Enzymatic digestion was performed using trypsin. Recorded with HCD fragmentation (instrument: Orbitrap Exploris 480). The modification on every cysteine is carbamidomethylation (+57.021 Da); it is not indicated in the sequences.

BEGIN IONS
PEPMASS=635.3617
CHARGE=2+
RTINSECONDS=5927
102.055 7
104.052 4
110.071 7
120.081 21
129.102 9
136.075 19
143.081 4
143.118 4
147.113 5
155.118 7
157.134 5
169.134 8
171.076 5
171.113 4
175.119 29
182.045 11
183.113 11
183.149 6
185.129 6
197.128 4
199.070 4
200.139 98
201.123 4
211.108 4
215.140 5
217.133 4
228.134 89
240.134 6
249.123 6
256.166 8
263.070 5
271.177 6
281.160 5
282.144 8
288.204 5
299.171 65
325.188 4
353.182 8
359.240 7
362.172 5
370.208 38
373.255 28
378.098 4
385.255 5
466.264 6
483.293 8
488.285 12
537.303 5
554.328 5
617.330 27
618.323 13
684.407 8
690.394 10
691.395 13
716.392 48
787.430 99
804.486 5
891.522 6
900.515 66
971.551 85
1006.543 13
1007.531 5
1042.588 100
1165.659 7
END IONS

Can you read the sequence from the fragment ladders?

Charge 2+ and m/z 635.3617 put the neutral mass of the precursor at 1268.709 Da.

With water plus a proton (19.018) as the starting point, the y ladder from the C-terminus reads:
y1 175.119: +156.101 = R
y2 288.204: +113.085 = L/I
y3 359.240: +71.036 = A
y4 488.285: +129.045 = E
y5 617.330: +129.045 = E
y6 716.392: +99.062 = V
y7 787.430: +71.038 = A
y8 900.515: +113.085 = L/I
y9 971.551: +71.036 = A
y10 1042.588: +71.037 = A
Subtract the last y ion from the whole peptide (MH+): 227.13 = maybe A + R, or L/I + N, or Q + V; order not shown

The b ions, taken from the N-terminus, build up from a proton (1.007):
b2 228.134: +227.127 = maybe A + R, or L/I + N, or Q + V; order not shown
b3 299.171: +71.037 = A
b4 370.208: +71.037 = A
b5 483.293: +113.085 = L/I
b6 554.328: +71.035 = A

Combined: [gap 227.127]AALAVEEALR. These steps give only the mass of each gap. Mass does not tell L from I, so L stands for either.

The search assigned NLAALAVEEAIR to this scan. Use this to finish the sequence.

227.127: NL, 227.127 by calculation
Whole peptide: calculated 1268.709 Da, measured 1268.709.

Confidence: 99%
Fragment matches: 175.12 [y1+ +R]; 288.20 [y2+ +I]; 359.24 [y3+ +A]; 488.29 [y4+ +E]; 617.33 [y5+ +E]; 716.39 [y6+ +V]; 787.43 [y7+ +A]; 900.52 [y8+ +L]; 971.55 [y9+ +A]; 1042.59 [y10+ +A]; 228.13 [b2+ +NL]; 299.17 [b3+ +A]; 370.21 [b4+ +A]; 483.29 [b5+ +L]; 554.33 [b6+ +A]; 211.11 [b2-NH3+]; 281.16 [b3-H2O+]; 282.14 [b3-NH3+]; 353.18 [b4-NH3+]; 466.26 [b5-NH3+]; 537.30 [b6-NH3+]; 200.14 [a2+]; 271.18 [a3+]; 143.08 [int. AA]; 143.12 [int. AV-CO]; 157.13 [int. LA-CO]; 171.11 [int. AV]; 185.13 [int. LA]; 256.17 [int. LAA]; 102.06 [immonium E]